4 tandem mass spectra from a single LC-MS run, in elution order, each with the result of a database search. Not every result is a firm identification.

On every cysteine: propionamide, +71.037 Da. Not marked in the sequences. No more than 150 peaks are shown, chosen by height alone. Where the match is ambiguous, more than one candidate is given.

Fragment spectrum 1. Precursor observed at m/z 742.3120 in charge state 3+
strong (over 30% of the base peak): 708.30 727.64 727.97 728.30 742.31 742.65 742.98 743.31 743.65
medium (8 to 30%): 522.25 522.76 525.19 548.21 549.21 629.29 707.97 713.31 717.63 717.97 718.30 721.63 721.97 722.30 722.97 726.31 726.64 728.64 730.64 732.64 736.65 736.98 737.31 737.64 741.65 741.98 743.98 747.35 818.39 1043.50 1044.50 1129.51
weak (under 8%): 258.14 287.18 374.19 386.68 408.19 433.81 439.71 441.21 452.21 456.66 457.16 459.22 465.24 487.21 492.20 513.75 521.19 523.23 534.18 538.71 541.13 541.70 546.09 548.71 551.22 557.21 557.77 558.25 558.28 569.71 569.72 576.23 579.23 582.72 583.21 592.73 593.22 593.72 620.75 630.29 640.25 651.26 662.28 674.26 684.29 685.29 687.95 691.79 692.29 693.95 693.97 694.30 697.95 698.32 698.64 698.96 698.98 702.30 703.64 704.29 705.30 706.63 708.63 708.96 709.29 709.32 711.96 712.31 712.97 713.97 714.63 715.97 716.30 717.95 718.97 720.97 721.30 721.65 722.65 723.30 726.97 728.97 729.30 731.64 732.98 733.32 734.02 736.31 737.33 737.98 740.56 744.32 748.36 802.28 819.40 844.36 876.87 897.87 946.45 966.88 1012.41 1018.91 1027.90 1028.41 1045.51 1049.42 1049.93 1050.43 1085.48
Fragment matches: 742.98: parent+++ 2nd isotope | 742.65: parent+++ isotope | 743.31: parent+++ 3rd isotope | 742.31: parent+++ | 1043.50: y10 | 736.65: parent-NH3+++ | 747.35: y7 | 522.25: y10++ | 736.98: parent-NH3+++ isotope | 737.31: parent-NH3+++ 2nd isotope | 713.31: b8-NH3 | 1044.50: y10 isotope | 818.39: y8 | 629.29: b7 | 737.64: parent-NH3+++ 3rd isotope | 522.76: y10++ isotope | 748.36: y7 isotope | 487.21: b5 | 374.19: y7++ | 946.45: y9 | 1045.51: y10 2nd isotope | 736.31: parent-H2O+++ | 513.75: y10-NH3++ | 583.21: b12-NH3++ | 557.77: y11++ | 630.29: b7 isotope | 558.25: b6 | 640.25: b13++ | 582.72: b12-H2O++ | 258.14: y2-H2O | 287.18: a3 | 712.31: b8-H2O | 966.88: b20-NH3++ | 459.22: a5 | 465.24: PQAPA internal
Plausible peptides:
1. KGEGDAATEQAAPQAPASSEEK with an iron(III) ion in place of three protons (+52.911 Da); the site is not settled 40%

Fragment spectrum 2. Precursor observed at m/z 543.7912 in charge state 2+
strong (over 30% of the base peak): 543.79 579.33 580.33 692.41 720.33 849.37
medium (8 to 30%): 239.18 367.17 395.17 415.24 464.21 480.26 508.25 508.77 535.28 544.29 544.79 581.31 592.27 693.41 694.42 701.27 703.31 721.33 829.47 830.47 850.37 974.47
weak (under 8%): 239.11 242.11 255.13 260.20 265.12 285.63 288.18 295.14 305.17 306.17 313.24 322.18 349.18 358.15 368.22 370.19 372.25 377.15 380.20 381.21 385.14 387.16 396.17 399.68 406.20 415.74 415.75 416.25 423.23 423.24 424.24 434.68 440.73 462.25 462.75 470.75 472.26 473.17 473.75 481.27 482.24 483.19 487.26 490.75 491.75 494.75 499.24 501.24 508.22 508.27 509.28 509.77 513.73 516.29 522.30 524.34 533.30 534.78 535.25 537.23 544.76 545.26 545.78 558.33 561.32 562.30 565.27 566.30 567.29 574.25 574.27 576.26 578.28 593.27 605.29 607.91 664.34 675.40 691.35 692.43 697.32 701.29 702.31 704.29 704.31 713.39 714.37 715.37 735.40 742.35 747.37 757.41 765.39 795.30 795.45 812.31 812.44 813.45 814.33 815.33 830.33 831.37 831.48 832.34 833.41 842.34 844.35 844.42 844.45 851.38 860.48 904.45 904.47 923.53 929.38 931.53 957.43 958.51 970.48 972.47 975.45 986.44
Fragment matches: 579.33: y5 | 692.41: y6 | 543.79: parent++ | 580.33: y5 isotope | 693.41: y6 isotope | 544.29: parent++ isotope | 829.47: y7 | 544.79: parent++ 2nd isotope | 367.17: a4 | 415.24: y7++ | 395.17: b4 | 830.47: y7 isotope | 508.25: b5 | 535.28: parent-NH3++ | 480.26: a5 | 694.42: y6 2nd isotope | 522.30: y4 | 958.51: y8 | 565.27: b6 | 664.34: b7 | 562.30: y5-NH3 | 747.37: b8-H2O | 423.23: y3 | 470.75: y8-H2O++ | 508.27: y9++ | 377.15: b4-H2O | 396.17: b4 isotope | 380.20: EHL internal | 765.39: b8 | 415.74: y7++ isotope | 812.44: y7-NH3 | 305.17: y2-NH3 | 322.18: y2 | 561.32: y5-H2O | 534.78: parent-H2O++ | 406.20: y3-NH3 | 831.48: y7 2nd isotope
Plausible peptides:
1. AGEHLGVTFR 99%
Share of listed intensity explained: 50%
Backbone bonds with an ion: 8 of 9
Protein match: MAGUK p55 subfamily member 2 (MPP2, Q14168)
Cleavage: one end was not made by the enzyme
Residues the ladder does not order: F9-R10

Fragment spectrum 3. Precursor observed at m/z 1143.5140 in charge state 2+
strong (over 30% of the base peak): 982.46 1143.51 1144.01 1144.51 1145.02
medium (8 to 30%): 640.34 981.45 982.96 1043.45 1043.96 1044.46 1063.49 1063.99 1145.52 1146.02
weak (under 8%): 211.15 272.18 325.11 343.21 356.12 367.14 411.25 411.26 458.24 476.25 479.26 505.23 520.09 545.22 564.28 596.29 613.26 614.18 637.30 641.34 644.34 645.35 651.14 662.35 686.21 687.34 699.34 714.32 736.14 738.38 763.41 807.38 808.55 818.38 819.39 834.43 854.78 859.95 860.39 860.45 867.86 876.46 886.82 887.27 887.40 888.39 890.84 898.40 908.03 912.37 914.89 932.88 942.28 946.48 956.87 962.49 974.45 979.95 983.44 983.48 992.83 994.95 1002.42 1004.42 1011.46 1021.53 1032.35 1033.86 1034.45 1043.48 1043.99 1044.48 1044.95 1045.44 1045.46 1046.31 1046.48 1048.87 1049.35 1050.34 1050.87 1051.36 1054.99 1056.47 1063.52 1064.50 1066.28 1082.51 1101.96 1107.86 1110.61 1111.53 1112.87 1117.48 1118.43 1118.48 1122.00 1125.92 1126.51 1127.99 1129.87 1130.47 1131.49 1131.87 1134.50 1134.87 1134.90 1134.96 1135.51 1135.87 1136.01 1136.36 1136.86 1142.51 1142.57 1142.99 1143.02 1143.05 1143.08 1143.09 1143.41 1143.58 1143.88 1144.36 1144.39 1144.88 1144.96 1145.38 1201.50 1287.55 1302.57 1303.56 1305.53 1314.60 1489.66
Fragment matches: 1144.01: parent++ isotope | 1143.51: parent++ | 1144.51: parent++ 2nd isotope | 1145.02: parent++ 3rd isotope | 1043.45: y21++ | 640.34: y6 | 1044.46: y21++ 2nd isotope | 1043.96: y21++ isotope | 981.45: y9 | 1044.95: y21++ 3rd isotope | 1034.45: y21-H2O++ | 641.34: y6 isotope | 1287.55: b14-H2O | 272.18: y2 | 1134.50: parent-H2O++ | 343.21: y3 | 1117.48: b12 | 1118.48: b12 isotope | 687.34: b6 | 1082.51: y10 | 714.32: y15++ | 898.40: b9-H2O | 411.26: b4
Plausible peptides:
1. SIPIM[Oxidation]EDGGGGSSTPEDPAEAPR 90%
Share of listed intensity explained: 50%
Backbone bonds with an ion: 10 of 22
Protein match: Brevican core protein (BCAN, Q96GW7)
Cleavage: one end was not made by the enzyme
Residues the ladder does not order: S1-I2, P3-I4, M5-E6, D7-G8, G9-S12, P15-D17, P18-E20, P22-R23

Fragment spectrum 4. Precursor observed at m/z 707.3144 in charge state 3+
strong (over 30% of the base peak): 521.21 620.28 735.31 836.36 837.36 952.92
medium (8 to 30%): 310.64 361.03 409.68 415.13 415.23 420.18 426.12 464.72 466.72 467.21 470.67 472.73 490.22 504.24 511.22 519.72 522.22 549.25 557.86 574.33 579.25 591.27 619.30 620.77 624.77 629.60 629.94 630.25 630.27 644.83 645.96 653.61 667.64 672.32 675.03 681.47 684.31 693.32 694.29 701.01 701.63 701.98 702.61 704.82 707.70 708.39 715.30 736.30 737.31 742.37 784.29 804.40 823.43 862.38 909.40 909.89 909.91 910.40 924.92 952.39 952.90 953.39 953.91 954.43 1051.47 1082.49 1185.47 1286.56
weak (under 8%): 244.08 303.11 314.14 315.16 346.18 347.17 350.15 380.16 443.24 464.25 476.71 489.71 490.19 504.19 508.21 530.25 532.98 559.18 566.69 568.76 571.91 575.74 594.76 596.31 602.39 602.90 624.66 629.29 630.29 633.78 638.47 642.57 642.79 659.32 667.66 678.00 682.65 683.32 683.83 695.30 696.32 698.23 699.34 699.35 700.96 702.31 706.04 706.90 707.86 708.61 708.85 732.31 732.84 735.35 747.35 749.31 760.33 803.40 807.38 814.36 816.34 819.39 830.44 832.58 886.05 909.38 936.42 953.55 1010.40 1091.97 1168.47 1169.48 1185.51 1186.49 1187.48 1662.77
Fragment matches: 836.36: y7 | 521.21: y4 | 735.31: y6 | 837.36: y7 isotope | 952.92: y16++ | 620.28: y5 | 909.40: y15++ | 701.63: parent-NH3+++ | 909.91: y15++ isotope | 522.22: y4 isotope | 736.30: PAWHDE internal | 409.68: y7-H2O++ | 910.40: y15++ 2nd isotope | 693.32: b12++ | 310.64: y5++ | 519.72: b9++ | 684.31: b12-H2O++ | 1082.49: y9 | 504.19: y4-NH3 | 909.38: b8 | 732.31: y12++ | 642.79: b11++ | 1169.48: b10-NH3 isotope | 347.17: y3 | 1168.47: b10-NH3 | 816.34: y13-H2O++ | 633.78: b11-H2O++ | 1185.51: b10
Plausible peptides:
1. TNSPAWHDEFVTDVCN[Deamidated]GR 90%
Share of listed intensity explained: 35%
Backbone bonds with an ion: 11 of 17
Protein match: Protein kinase C epsilon type (PRKCE, Q02156)
Residues the ladder does not order: T1-N2, P4-W6, H7-D8, N16-R18

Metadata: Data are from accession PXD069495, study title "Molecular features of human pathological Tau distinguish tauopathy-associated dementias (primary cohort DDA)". organism=Homo sapiens. Recorded for this sample: material: cerebral cortex; clinical group: chronic traumatic encephalopathy; extract: sarkosyl-insoluble fraction. The protease here was trypsin. These spectra were measured on timsTOF Pro.